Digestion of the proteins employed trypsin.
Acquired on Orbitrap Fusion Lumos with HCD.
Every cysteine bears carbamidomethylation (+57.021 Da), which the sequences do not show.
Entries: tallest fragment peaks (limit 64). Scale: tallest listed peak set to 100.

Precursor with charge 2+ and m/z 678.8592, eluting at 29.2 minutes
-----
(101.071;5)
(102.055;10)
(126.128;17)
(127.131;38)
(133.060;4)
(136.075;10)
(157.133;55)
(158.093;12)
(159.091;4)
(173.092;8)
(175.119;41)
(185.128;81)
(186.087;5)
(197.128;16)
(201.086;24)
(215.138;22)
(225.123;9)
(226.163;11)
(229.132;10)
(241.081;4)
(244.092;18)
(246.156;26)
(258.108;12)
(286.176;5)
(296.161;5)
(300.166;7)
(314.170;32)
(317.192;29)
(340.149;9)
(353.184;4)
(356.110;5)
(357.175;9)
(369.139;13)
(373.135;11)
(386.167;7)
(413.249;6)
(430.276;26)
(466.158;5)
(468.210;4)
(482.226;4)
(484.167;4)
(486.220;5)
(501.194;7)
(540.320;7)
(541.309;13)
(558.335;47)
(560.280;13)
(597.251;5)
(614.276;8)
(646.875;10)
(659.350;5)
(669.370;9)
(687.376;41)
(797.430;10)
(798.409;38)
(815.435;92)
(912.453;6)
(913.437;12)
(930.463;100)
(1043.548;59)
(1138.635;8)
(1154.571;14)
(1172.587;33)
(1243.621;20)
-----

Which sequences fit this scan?
LAELDQEQLAAR
P(correct): 99%

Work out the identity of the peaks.
175.119 [y1], 246.156 [y2], 317.192 [y3], 430.276 [y4], 558.335 [y5], 687.376 [y6], 815.435 [y7], 930.463 [y8], 1043.548 [y9], 1172.587 [y10], 1243.621 [y11], 185.128 [b2], 314.170 [b3], 158.093 [y1-NH3], 229.132 [y2-NH3], 300.166 [y3-NH3], 413.249 [y4-NH3], 541.309 [y5-NH3], 669.370 [y6-H2O], 797.430 [y7-H2O], 798.409 [y7-NH3], 912.453 [y8-H2O], 913.437 [y8-NH3], 1154.571 [y10-H2O], 296.161 [b3-H2O], 157.133 [a2], 286.176 [a3], 173.092 [AE-CO internal], 201.086 [AE internal], 244.092 [DQ internal], 258.108 [QE internal], 357.175 [LDQ internal], 373.135 [DQE internal], 386.167 [QEQ internal], 486.220 [ELDQ internal], 501.194 [DQEQ internal], 101.071 [immonium Q], 102.055 [immonium E]

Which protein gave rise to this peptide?
Lsr2 DNA-binding domain-containing protein (KCV87_00730, A0AA45L7X4), residues 214 to 225.

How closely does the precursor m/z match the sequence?
From the calculated m/z, 678.8595, an error of -0.5 ppm follows.